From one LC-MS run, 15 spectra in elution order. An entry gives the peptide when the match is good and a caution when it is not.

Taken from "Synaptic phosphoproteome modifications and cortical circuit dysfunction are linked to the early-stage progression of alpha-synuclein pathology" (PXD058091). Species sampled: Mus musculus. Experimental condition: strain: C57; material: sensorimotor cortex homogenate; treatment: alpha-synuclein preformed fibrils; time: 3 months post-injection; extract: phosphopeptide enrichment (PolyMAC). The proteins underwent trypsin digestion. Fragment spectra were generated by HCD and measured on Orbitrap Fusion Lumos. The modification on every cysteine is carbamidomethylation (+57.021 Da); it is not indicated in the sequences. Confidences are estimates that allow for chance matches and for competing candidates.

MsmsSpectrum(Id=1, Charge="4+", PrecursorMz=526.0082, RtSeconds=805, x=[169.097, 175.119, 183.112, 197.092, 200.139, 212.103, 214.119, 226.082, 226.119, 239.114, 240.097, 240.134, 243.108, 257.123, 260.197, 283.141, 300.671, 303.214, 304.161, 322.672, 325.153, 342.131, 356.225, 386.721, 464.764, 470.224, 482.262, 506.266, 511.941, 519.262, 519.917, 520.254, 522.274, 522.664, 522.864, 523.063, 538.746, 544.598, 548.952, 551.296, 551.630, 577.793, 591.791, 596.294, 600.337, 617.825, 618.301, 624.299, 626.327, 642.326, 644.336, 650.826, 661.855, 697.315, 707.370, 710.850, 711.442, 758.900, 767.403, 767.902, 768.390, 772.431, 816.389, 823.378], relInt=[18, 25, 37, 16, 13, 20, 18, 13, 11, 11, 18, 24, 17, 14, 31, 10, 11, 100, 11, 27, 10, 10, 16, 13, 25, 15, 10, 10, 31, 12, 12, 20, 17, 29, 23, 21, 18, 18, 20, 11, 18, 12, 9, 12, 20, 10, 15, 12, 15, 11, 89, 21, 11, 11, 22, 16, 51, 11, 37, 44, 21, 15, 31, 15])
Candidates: {"VNQQPNANDKNS[Phospho]PPKEIK": "good"}
Cleavages seen: 6 of 17; Organism: Mus musculus
Matched peaks: 260.197 y2, 711.442 y6, 356.225 y6^2, 618.301 y10^2, 710.850 y12^2, 816.389 y14^2, 544.598 y14^3, 214.119 b2, 661.855 y12-H3PO4^2, 767.403 y14-H3PO4^2, 197.092 b2-NH3, 325.153 b3-NH3, 283.141 int PNA, 767.902 y14-H3PO4^2 isotope

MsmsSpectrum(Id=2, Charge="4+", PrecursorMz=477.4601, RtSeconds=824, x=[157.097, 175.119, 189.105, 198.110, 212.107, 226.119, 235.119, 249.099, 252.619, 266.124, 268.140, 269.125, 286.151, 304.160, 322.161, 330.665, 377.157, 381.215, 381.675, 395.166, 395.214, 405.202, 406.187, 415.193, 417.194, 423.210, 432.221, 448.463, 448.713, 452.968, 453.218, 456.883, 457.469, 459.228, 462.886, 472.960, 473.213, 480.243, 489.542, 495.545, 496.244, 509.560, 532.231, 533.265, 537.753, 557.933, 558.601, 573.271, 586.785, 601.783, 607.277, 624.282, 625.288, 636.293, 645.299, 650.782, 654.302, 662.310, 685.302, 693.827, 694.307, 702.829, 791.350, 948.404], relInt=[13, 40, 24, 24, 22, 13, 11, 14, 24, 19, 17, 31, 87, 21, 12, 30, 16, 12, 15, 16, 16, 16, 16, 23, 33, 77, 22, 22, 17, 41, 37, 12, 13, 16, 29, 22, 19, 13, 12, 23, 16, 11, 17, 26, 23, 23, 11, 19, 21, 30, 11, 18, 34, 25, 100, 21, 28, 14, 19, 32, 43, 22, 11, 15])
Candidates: {"ERHPSWRS[Phospho]EETQER": "good", "ERHPS[Phospho]WRSEETQER": "speculative"}
The peaks do not settle the modification site.
Cleavages seen: 9 of 13; Organism: Mus musculus
Matched peaks, assuming the first: 175.119 y1, 304.160 y2, 432.221 y3, 533.265 y4, 662.310 y5, 791.350 y6, 650.782 y9^2, 495.545 y11^3, 286.151 b2, 423.210 b3, 212.107 b3^2, 415.193 y3-NH3, 601.783 y9-H3PO4^2, 645.299 y10-H3PO4^2, 693.827 y11-H3PO4^2, 268.140 b2-H2O, 269.125 b2-NH3, 405.202 b3-H2O, 406.187 b3-NH3, 395.214 a3, 452.968 parent-H3PO4^4, 472.960 parent-H2O^4, 235.119 int HP, 453.218 parent-H3PO4^4 isotope, 473.213 parent-H2O^4 isotope
Further peaks fit a co-eluting peptide: HQEHKGEIDAHEDSFK [z=4] - 266.124 b2, 381.215 y3, 395.166 b3, 496.244 y4, 948.404 y8

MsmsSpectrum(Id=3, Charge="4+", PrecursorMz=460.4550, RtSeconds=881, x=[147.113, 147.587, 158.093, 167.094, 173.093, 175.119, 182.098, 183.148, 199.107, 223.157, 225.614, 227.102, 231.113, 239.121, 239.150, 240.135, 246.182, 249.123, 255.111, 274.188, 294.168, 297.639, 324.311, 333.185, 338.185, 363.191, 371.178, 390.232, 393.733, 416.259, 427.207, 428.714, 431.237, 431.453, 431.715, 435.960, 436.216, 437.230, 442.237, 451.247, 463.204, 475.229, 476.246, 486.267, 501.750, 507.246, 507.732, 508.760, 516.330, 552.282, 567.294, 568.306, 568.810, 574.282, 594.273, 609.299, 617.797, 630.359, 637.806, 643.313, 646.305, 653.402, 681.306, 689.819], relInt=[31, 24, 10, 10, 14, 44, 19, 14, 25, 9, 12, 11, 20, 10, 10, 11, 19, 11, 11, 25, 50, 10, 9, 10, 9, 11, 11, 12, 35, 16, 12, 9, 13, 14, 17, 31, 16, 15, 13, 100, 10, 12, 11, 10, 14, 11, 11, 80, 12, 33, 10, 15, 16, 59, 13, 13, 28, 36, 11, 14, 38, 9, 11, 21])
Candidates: {"RHS[Phospho]SGSMDDRPSISAR": "fair", "RHSS[Phospho]GSMDDRPSISAR": "speculative"}
The peaks do not settle the modification site.
Organism: Mus musculus
Matched peaks, assuming the first: 175.119 y1, 333.185 y3, 630.359 y6, 393.733 y7^2, 451.247 y8^2, 508.760 y9^2, 574.282 y10^2, 617.797 y11^2, 646.305 y12^2, 689.819 y13^2, 294.168 b2, 147.587 b2^2, 158.093 y1-NH3, 442.237 y8-H2O^2, 681.306 y13-NH3^2, 363.191 b3-H3PO4, 182.098 b3-H3PO4^2, 225.614 b4-H3PO4^2, 507.246 b5-H3PO4, 594.273 b6-H3PO4, 297.639 b6-H3PO4^2, 435.960 parent-H3PO4^4

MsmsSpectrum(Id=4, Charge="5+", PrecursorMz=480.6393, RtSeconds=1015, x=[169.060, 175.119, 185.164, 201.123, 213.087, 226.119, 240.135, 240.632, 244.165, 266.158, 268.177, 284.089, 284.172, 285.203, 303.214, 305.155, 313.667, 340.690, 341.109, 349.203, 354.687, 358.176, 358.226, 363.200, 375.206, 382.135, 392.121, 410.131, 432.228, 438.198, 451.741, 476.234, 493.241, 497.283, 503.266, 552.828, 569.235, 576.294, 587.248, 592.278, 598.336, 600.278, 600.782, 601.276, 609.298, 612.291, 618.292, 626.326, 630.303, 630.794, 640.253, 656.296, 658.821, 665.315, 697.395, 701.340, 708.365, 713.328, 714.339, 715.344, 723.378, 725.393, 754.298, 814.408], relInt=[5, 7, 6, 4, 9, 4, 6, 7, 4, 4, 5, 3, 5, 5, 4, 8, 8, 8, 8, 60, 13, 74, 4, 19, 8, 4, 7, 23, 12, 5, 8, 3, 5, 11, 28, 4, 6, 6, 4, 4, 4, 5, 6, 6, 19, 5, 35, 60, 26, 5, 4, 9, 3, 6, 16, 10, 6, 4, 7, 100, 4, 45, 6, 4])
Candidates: {"GTVQTEEKPREDSQLASMQHK": "good"}
Cleavages seen: 4 of 20; Organism: Mus musculus
Matched peaks: 284.172 y2, 630.303 y5, 701.340 y6, 715.344 y12^2, 612.291 y5-H2O, 240.135 b3-H2O
Further peaks fit a co-eluting peptide: KRPDEVPDAGPMK [z=3] - 285.203 b2, 375.206 y3, 432.228 y4, 497.283 b4, 503.266 y5, 618.292 y6, 626.326 b5, 725.393 b6, 814.408 y8

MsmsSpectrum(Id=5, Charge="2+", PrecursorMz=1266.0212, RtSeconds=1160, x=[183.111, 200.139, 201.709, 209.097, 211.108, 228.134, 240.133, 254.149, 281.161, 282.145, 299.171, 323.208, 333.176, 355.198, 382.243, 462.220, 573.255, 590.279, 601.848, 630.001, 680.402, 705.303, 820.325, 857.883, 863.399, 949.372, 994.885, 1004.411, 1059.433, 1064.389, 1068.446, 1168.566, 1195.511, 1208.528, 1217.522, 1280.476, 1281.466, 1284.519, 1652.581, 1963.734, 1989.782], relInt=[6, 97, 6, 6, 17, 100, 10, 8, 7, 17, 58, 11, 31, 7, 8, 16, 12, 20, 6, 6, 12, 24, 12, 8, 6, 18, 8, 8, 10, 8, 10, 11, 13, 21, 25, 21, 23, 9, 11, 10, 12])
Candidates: {"NLAKPGVTSTS[Phospho]DSEDEDDQEGEK": "tentative", "NLAKPGVTS[Phospho]TSDSEDEDDQEGEK": "speculative", "NLAKPGVTST[Phospho]SDSEDEDDQEGEK": "speculative", "NLAKPGVT[Phospho]STSDSEDEDDQEGEK": "speculative"}
The peaks do not settle the modification site.
Organism: Mus musculus
Matched peaks, assuming the first: 333.176 y3, 462.220 y4, 590.279 y5, 705.303 y6, 820.325 y7, 949.372 y8, 1064.389 y9, 1280.476 y11, 228.134 b2, 299.171 b3, 680.402 b7, 573.255 y5-NH3, 1652.581 y15-H3PO4, 211.108 b2-NH3, 281.161 b3-H2O, 282.145 b3-NH3, 200.139 a2, 254.149 int PGV, 355.198 int PGVT, 382.243 int KPGV

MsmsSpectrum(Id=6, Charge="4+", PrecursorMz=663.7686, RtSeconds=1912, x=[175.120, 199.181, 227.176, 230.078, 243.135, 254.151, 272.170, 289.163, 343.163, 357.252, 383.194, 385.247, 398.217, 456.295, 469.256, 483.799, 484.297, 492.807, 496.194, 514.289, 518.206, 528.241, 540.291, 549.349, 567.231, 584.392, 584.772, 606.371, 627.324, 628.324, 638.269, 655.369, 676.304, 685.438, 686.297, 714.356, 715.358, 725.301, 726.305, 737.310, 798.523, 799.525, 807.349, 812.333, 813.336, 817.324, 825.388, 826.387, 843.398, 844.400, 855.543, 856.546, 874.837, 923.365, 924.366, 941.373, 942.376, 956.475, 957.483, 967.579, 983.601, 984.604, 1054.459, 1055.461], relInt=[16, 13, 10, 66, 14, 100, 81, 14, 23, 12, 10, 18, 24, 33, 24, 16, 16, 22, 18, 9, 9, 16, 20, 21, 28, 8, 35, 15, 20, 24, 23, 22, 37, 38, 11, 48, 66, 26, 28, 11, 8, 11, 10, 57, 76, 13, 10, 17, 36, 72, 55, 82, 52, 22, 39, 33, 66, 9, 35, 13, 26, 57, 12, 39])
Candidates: {"DMRDPAVCRPCDCDPMGSQDGGR": "good"}
Cleavages seen: 9 of 22; Organism: Mus musculus
Matched peaks: 175.120 y1, 289.163 y3, 676.304 y7, 807.349 y8, 518.206 b4, 686.297 b6, 737.310 b12^2, 817.324 b13^2, 874.837 b14^2, 923.365 b15^2

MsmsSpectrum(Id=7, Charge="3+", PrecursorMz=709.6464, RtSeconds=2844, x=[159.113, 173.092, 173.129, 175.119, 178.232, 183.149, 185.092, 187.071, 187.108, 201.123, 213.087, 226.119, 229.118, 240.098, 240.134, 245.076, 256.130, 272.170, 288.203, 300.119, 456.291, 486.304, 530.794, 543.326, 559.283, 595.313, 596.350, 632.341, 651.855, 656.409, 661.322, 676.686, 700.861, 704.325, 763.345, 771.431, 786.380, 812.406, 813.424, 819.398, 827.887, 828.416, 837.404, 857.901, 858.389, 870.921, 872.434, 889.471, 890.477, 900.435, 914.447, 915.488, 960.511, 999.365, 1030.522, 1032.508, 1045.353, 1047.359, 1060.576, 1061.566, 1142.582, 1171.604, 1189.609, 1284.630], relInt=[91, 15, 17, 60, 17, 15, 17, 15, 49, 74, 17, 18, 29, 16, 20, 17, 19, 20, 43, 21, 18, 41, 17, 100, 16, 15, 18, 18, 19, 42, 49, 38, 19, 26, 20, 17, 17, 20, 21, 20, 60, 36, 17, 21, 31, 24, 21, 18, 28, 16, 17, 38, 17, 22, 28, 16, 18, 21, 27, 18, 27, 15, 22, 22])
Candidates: {"SVSTPSDAGS[Phospho]QDSGDLGPLTR": "tentative", "SVSTPS[Phospho]DAGSQDSGDLGPLTR": "speculative", "SVST[Phospho]PSDAGSQDSGDLGPLTR": "speculative", "SVS[Phospho]TPSDAGSQDSGDLGPLTR": "speculative"}
The peaks do not settle the modification site.
Organism: Mus musculus
Matched peaks, assuming the first: 175.119 y1, 486.304 y4, 543.326 y5, 272.170 y5^2, 656.409 y6, 771.431 y7, 915.488 y9, 1030.522 y10, 187.108 b2, 1284.630 y13-H3PO4, 827.887 y17-H3PO4^2, 256.130 b3-H2O, 159.113 a2, 300.119 int PSD

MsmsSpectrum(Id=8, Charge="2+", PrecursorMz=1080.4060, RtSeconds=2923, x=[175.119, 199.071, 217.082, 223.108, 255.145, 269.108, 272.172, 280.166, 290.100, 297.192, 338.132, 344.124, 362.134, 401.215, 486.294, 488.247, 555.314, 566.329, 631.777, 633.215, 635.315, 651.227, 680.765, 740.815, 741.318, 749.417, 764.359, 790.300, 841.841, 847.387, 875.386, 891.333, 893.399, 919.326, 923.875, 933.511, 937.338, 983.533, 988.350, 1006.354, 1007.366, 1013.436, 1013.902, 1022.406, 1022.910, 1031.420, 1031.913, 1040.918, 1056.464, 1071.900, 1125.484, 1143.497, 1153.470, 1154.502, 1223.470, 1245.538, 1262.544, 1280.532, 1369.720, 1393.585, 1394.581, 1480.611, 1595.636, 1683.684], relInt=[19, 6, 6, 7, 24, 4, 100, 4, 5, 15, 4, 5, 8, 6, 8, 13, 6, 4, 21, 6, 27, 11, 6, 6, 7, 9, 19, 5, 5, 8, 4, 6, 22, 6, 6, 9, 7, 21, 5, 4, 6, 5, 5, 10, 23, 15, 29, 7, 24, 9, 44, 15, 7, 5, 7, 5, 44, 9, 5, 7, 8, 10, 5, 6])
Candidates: {"ESYSDSMHS[Phospho]YEEFSEPR": "firm"}
Cleavages seen: 11 of 16; Organism: Mus musculus
Matched peaks: 175.119 y1, 272.172 y2, 401.215 y3, 488.247 y4, 635.315 y5, 764.359 y6, 893.399 y7, 1056.464 y8, 1223.470 y9, 680.765 y10^2, 217.082 b2, 937.338 b8, 255.145 y2-NH3, 875.386 y7-H2O, 1125.484 y9-H3PO4, 1262.544 y10-H3PO4, 631.777 y10-H3PO4^2, 1393.585 y11-H3PO4, 1480.611 y12-H3PO4, 740.815 y12-H3PO4^2, 1595.636 y13-H3PO4, 841.841 y14-H3PO4^2, 1007.366 y16-NH3^2, 199.071 b2-H2O, 362.134 b3-H2O, 651.227 b6-H2O, 919.326 b8-H2O, 1006.354 b9-H3PO4, 1031.420 parent-H3PO4^2, 269.108 int MH, 290.100 int SDS, 338.132 int SYS, 741.318 y12-H3PO4^2 isotope, 1031.913 parent-H3PO4^2 isotope, 1394.581 y11-H3PO4 isotope

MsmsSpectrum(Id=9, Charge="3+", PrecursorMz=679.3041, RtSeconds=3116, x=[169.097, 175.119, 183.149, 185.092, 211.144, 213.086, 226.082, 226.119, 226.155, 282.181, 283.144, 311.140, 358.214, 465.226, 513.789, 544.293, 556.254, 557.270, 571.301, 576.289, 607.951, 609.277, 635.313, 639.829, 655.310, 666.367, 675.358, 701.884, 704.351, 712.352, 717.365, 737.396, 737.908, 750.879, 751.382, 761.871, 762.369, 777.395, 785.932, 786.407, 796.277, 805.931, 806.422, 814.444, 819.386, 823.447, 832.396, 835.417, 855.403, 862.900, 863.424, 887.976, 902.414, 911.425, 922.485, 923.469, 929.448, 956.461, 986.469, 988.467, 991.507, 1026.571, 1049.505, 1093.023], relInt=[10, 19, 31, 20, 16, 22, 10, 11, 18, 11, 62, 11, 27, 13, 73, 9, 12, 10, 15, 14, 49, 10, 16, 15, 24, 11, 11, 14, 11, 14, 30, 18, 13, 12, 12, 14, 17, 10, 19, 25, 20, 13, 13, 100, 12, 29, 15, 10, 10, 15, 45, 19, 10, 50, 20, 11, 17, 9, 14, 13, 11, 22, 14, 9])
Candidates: {"CLS[Phospho]PGSAPSLGPDGGGGGSGLR": "speculative", "CLSPGS[Phospho]APSLGPDGGGGGSGLR": "speculative", "CLSPGSAPS[Phospho]LGPDGGGGGSGLR": "speculative"}
The peaks do not settle the modification site.
Matched peaks, assuming the first: 175.119 y1, 717.365 y9, 832.396 y10, 929.448 y11, 465.226 y11^2, 986.469 y12, 712.352 y17-H2O^2

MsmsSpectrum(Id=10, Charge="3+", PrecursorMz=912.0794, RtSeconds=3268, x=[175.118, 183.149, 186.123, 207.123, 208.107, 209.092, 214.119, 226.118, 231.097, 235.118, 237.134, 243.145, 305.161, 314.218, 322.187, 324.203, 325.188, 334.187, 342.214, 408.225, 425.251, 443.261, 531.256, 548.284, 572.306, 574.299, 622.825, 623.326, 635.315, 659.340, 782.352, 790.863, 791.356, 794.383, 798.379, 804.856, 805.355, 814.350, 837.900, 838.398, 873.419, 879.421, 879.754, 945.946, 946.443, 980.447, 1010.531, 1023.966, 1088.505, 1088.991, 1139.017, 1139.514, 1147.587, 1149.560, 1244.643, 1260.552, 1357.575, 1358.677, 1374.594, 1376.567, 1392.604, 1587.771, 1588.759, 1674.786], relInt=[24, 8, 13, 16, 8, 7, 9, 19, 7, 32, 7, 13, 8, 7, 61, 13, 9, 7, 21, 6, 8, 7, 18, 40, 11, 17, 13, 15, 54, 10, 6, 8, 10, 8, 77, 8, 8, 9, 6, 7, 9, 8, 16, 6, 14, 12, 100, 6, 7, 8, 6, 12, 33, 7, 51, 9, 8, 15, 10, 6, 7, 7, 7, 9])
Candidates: {"KNVTESSS[Phospho]FSGGDNPHVLYSPEFR": "fair", "KNVTESS[Phospho]SFSGGDNPHVLYSPEFR": "speculative"}
The peaks do not settle the modification site.
Organism: Mus musculus
Matched peaks, assuming the first: 175.118 y1, 322.187 y2, 226.118 y3^2, 548.284 y4, 635.315 y5, 798.379 y6, 1010.531 y8, 1147.587 y9, 574.299 y9^2, 1244.643 y10, 622.825 y10^2, 1358.677 y11, 794.383 y14^2, 1674.786 y15, 837.900 y15^2, 243.145 b2, 342.214 b3, 443.261 b4, 572.306 b5, 659.340 b6, 305.161 y2-NH3, 531.256 y4-NH3, 945.946 y17-H3PO4^2, 324.203 b3-H2O, 325.188 b3-NH3, 425.251 b4-H2O, 1392.604 b14-H3PO4, 314.218 a3, 879.421 parent-H3PO4^3, 186.123 int NV-CO, 207.123 int PH-CO, 214.119 int NV, 231.097 int TE, 235.118 int PH, 237.134 int HV, 334.187 int PHV, 623.326 y10^2 isotope, 838.398 y15^2 isotope, 879.754 parent-H3PO4^3 isotope, 946.443 y17-H3PO4^2 isotope

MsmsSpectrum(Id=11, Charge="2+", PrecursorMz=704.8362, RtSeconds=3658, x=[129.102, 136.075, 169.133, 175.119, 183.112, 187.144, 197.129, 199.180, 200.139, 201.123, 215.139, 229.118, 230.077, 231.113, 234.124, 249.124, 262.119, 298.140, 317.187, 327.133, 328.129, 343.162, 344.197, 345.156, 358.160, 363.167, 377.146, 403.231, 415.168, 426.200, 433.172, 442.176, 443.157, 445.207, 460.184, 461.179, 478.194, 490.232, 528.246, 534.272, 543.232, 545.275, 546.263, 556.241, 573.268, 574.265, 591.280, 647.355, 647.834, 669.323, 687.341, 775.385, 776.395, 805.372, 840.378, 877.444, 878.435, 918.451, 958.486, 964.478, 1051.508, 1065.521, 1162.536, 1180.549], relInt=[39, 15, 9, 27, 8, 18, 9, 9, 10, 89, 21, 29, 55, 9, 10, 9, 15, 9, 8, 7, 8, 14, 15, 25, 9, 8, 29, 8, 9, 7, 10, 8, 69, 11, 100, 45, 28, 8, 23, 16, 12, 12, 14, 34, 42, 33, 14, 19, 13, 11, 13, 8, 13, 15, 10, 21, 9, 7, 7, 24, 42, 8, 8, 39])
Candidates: {"DIESSTEIMLDR": "firm"}
Cleavages seen: 9 of 11; Organism: Mus musculus
Matched peaks: 175.119 y1, 403.231 y3, 534.272 y4, 647.355 y5, 776.395 y6, 877.444 y7, 964.478 y8, 1051.508 y9, 1180.549 y10, 229.118 b2, 358.160 b3, 1162.536 y10-H2O, 201.123 a2

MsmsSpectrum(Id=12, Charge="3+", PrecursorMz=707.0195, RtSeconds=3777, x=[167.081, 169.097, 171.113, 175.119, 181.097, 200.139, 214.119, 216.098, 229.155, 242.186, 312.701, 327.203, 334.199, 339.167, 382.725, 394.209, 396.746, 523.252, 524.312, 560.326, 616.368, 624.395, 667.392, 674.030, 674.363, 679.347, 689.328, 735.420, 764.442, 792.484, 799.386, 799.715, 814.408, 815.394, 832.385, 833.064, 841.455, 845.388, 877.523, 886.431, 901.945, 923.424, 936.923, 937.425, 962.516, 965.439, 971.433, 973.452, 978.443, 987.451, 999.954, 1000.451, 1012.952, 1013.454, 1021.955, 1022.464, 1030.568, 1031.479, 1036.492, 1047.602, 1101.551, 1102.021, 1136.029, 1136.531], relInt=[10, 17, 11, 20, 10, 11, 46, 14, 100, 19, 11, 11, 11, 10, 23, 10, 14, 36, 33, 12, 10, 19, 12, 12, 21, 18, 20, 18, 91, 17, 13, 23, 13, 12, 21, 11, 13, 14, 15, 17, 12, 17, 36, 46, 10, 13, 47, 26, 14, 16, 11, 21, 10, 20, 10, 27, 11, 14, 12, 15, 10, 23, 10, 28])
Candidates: {"KDSLGSDSST[Phospho]AIIPHELIR": "tentative", "KDSLGSDSS[Phospho]TAIIPHELIR": "speculative", "KDSLGS[Phospho]DSSTAIIPHELIR": "speculative", "KDS[Phospho]LGSDSSTAIIPHELIR": "speculative"}
The peaks do not settle the modification site.
Organism: Mus musculus
Matched peaks, assuming the first: 175.119 y1, 667.392 y5, 334.199 y5^2, 764.442 y6, 382.725 y6^2, 877.523 y7, 616.368 y11-H3PO4^2, 886.431 y16-NH3^2, 987.451 y18-NH3^2, 1031.479 b11-H3PO4, 674.363 parent-H3PO4^3

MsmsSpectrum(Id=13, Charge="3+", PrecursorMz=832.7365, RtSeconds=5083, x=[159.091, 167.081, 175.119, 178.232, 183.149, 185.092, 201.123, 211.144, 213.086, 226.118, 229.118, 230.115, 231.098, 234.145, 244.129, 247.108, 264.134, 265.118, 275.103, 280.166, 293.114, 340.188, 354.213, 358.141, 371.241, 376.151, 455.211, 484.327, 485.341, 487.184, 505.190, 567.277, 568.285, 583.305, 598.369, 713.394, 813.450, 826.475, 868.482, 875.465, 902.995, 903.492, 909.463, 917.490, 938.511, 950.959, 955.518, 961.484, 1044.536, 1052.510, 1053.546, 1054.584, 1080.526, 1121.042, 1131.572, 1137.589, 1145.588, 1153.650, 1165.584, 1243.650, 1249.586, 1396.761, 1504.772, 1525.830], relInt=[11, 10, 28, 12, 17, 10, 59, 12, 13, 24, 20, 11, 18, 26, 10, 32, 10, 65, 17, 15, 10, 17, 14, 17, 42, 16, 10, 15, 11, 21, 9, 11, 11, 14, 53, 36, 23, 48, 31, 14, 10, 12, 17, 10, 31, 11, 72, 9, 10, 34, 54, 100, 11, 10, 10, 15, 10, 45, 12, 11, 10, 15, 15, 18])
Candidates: {"EYTEAS[Phospho]PLEDKVVELDNIPVR": "firm"}
Cleavages seen: 13 of 20; Organism: Mus musculus
Matched peaks: 175.119 y1, 371.241 y3, 484.327 y4, 598.369 y5, 713.394 y6, 826.475 y7, 955.518 y8, 1054.584 y9, 1153.650 y10, 1396.761 y12, 1525.830 y13, 868.482 y15^2, 293.114 b2, 354.213 y3-NH3, 938.511 y8-NH3, 902.995 y16-H3PO4^2, 1053.546 y19-H3PO4^2, 275.103 b2-H2O, 376.151 b3-H2O, 505.190 b4-H2O, 265.118 a2, 183.149 int PL-CO, 201.123 int VE-CO, 211.144 int PL, 213.086 int TE-H2O, 229.118 int VE, 231.098 int TE, 244.129 int DK, 340.188 int PLE, 455.211 int PLED, 583.305 int PLEDK, 903.492 y16-H3PO4^2 isotope

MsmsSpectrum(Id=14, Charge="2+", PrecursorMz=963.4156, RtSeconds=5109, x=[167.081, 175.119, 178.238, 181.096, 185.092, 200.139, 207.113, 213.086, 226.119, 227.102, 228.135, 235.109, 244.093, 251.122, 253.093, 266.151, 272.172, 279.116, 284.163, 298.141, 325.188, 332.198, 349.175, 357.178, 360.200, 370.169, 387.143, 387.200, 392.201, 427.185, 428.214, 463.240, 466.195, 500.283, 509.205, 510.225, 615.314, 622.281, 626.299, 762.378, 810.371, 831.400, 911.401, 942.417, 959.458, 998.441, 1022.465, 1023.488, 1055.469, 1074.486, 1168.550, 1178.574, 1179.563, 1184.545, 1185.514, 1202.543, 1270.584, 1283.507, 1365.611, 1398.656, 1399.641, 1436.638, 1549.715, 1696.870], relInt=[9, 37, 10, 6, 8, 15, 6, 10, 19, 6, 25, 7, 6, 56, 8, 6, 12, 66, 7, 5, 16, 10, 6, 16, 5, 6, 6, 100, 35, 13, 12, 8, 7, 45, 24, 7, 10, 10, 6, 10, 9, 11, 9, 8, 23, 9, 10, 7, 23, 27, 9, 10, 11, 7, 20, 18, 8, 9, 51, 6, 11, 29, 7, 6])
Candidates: {"MFLAYQDQS[Phospho]FDIPDR": "firm"}
Cleavages seen: 9 of 14
Matched peaks: 175.119 y1, 387.200 y3, 500.283 y4, 615.314 y5, 762.378 y6, 279.116 b2, 392.201 b3, 463.240 b4, 626.299 b5, 370.169 y3-NH3, 831.400 y7-H3PO4, 959.458 y8-H3PO4, 1074.486 y9-H3PO4, 1202.543 y10-H3PO4, 1283.507 y10-NH3, 1365.611 y11-H3PO4, 1436.638 y12-H3PO4, 1549.715 y13-H3PO4, 251.122 a2, 185.092 int PD-CO, 207.113 int AY-CO, 213.086 int PD, 235.109 int AY, 244.093 int QD, 332.198 int FLA
Further peaks fit a co-eluting peptide: NLEAVETLGSTSTICSDK [z=2] - 228.135 b2, 349.175 y3, 357.178 b3, 428.214 b4, 509.205 y4, 810.371 y7, 998.441 y9, 1055.469 y10, 1168.550 y11

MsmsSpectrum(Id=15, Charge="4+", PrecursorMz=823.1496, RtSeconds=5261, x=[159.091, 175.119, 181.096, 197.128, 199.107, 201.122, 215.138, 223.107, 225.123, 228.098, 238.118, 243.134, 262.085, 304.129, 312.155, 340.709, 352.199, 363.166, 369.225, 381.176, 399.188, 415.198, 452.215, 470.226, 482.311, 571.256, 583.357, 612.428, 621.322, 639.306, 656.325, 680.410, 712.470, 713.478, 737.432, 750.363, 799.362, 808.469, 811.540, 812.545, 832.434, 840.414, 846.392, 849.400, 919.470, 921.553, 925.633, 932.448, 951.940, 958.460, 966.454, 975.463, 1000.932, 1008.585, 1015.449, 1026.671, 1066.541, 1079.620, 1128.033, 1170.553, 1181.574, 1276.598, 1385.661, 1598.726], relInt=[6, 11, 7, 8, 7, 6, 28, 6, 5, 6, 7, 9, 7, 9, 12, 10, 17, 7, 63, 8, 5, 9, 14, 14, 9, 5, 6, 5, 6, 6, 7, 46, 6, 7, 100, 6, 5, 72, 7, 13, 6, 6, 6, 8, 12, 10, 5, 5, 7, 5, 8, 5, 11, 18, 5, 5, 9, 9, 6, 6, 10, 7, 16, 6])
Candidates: {"ELSSAVS[Phospho]PPNLHSDTPTFSYASLAGPTIPPR": "tentative", "ELSSAVSPPNLHSDT[Phospho]PTFSYASLAGPTIPPR": "speculative", "ELSSAVSPPNLHS[Phospho]DTPTFSYASLAGPTIPPR": "speculative"}
The peaks do not settle the modification site.
Matched peaks, assuming the first: 175.119 y1, 369.225 y3, 482.311 y4, 583.357 y5, 680.410 y6, 340.709 y6^2, 737.432 y7, 808.469 y8, 921.553 y9, 1008.585 y10, 1079.620 y11, 958.460 y27^3, 243.134 b2, 352.199 y3-NH3, 225.123 b2-H2O, 312.155 b3-H2O, 399.188 b4-H2O, 470.226 b5-H2O, 656.325 b7-H3PO4, 975.463 b19-H3PO4^2, 1015.449 b19-H2O^2, 215.138 a2, 181.096 int TP-H2O, 199.107 int TP, 201.122 int LS
Further peaks fit a co-eluting peptide: TCGFDFSGALEDISK [z=2] - 262.085 b2, 919.470 y9, 1066.541 y10, 1181.574 y11, 1385.661 y13